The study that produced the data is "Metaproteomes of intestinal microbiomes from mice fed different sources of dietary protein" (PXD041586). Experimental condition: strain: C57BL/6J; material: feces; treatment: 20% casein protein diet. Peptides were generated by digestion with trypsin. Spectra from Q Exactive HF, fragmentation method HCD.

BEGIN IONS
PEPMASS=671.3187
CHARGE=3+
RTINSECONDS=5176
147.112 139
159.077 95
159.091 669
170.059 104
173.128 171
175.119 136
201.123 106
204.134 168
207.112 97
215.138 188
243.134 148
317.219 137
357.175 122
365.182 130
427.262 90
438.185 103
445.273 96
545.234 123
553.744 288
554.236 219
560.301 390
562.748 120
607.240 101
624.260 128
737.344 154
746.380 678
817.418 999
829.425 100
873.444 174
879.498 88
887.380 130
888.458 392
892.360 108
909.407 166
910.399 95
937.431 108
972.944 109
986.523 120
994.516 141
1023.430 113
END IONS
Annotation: y(1) = 147.112; y(2) = 204.134; y(3) = 317.219; y(4) = 445.273; y(5) = 560.301; y(6) = 746.380; y(7) = 817.418; y(8) = 888.458; b(4) = 438.185; b(5) = 624.260; b(6) = 737.344; b(8) = 909.407; b(9) = 1023.430; b(10)++ = 562.748; y(4)-H2O = 427.262; y(6)-NH3++ = 365.182; b(10)-H2O++ = 553.744; b(10)-NH3++ = 554.236; internal-DQL = 357.175; imm(W) = 159.091
Rank 1: WGGHWLGDNTAAWDQLGK 99%
Elemental formula: C92H126N26O26; Explained intensity: 68%; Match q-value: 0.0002